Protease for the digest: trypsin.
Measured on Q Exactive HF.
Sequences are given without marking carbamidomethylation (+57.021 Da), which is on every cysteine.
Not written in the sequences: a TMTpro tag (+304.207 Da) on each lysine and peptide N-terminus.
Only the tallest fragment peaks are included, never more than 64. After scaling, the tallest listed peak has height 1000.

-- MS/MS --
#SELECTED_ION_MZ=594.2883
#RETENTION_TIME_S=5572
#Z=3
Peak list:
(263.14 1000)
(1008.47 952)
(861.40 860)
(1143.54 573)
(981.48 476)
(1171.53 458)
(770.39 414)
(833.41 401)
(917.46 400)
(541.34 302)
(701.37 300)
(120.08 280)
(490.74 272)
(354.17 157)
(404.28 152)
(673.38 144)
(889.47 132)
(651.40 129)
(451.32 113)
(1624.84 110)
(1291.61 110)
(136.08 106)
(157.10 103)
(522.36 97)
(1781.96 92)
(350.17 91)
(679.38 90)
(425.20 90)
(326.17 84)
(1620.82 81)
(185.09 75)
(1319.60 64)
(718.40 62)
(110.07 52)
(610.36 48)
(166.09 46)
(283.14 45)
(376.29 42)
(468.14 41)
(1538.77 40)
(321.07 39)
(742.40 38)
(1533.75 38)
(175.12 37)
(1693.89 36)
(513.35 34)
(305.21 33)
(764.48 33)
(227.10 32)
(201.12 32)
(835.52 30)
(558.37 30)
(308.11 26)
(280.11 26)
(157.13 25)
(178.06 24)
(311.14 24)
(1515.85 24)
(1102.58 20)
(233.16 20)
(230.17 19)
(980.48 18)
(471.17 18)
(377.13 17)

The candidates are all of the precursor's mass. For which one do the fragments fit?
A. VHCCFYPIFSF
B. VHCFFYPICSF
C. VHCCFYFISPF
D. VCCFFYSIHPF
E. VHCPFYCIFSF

Answer: C
Matching the b and y ions to the spectrum gives 7 for A, 4 for B, 9 for C, 3 for D and 4 for E.

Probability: 0.99
Fragment annotation: 110.07 [imm. H], 120.08 [imm. F], 136.08 [imm. Y], 157.10 [int. SP-CO], 166.09 [y_1], 185.09 [int. SP], 201.12 [int. IS], 263.14 [y_2], 280.11 [int. CF-CO], 283.14 [int. FY-CO], 305.21 [intact tag], 308.11 [int. CF], 311.14 [int. FY], 321.07 [int. CC], 350.17 [y_3], 376.29 [a_1], 404.28 [b_1], 468.14 [int. CCF], 471.17 [int. CFY], 513.35 [a_2], 541.34 [b_2], 673.38 [a_3], 701.37 [b_3], 833.41 [a_4], 861.40 [b_4], 980.48 [a_5], 1008.47 [b_5], 1143.54 [a_6], 1171.53 [b_6]